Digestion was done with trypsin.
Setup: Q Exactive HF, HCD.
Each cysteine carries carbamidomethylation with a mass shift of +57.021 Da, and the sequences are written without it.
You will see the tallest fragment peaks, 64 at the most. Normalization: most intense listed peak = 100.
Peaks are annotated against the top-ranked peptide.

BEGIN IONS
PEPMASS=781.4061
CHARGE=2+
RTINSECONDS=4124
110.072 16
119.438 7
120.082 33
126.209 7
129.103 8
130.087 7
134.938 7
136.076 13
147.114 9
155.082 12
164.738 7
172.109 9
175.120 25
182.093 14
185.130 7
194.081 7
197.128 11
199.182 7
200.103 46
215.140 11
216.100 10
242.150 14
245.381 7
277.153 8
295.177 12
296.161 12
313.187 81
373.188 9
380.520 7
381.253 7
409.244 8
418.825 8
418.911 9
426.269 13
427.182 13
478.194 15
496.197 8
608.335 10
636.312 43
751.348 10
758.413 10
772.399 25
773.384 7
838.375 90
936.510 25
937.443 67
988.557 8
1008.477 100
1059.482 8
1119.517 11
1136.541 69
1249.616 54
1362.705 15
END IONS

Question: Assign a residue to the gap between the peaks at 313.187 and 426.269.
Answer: The spacing comes out at 113.082. That corresponds to leucine or isoleucine (L/I), residue mass 113.084.

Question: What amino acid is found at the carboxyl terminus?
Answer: Arginine, symbol R.

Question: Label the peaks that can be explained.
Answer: 172.109 a2 | 175.120 y1 | 182.093 b2-18 | 185.130 int AL | 200.103 b2 | 242.150 int LQ | 295.177 b3-18 | 296.161 b3-17 | 313.187 b3 | 409.244 b4-17 | 426.269 b4 | 608.335 b6-17 | 636.312 y6 | 751.348 y7 | 772.399 p-18^2 | 838.375 y8 | 937.443 y9 | 1008.477 y10 | 1119.517 y11-17 | 1136.541 y11 | 1249.616 y12 | 1362.705 y13

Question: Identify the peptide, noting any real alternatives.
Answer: QALLQAVSDAMASTR
Chance of being right: 0.99

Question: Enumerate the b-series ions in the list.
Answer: b2, b3 and b4.

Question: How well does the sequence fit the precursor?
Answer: Against the calculated m/z of 781.4038, the error is +3.0 ppm.

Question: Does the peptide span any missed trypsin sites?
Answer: No missed sites.